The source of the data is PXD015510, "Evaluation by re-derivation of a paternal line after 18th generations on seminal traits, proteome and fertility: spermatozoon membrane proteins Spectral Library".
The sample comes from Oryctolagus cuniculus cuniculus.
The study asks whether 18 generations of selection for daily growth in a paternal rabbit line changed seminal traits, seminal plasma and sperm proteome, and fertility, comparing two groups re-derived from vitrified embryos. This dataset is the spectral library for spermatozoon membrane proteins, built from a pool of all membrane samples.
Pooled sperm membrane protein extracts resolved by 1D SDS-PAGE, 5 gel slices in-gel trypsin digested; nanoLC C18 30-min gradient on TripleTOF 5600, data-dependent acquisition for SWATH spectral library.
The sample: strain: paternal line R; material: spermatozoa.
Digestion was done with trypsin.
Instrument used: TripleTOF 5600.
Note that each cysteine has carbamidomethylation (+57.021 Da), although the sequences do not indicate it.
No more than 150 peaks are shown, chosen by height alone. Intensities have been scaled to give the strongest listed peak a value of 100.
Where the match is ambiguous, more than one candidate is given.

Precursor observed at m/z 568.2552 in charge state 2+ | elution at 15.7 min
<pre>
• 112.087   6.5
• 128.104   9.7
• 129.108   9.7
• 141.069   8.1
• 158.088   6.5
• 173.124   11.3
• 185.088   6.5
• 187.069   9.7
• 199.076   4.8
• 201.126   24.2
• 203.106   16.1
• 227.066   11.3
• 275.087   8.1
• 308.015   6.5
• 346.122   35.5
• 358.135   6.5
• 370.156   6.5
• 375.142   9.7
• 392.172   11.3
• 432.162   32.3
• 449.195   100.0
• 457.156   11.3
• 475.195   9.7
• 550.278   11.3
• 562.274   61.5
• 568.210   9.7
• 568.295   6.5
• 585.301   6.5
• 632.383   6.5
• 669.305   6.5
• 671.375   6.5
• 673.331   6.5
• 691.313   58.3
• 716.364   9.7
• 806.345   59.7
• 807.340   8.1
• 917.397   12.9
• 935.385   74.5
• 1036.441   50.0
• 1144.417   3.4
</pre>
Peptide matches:
1. VTEDEIGGCR (99%)
PTMs: only the fixed ones
Chemical formula: C44H74N14O19S
Error: -1.5 ppm
Matched intensity: 71%
Backbone bonds with an ion: 7 of 9
Measured neutral mass: 1134.496 Da
Peak assignments: 392.172 y3 +GCR, 449.195 y4 +G, 562.274 y5 +I, 691.313 y6 +E, 806.345 y7 +D, 935.385 y8 +E, 1036.441 y9 +T, 201.126 b2 +VT, 375.142 y3-17, 432.162 y4-17, 917.397 y8-18, 669.305 b6-18, 346.122 internal TED, 112.087 Imm-R-17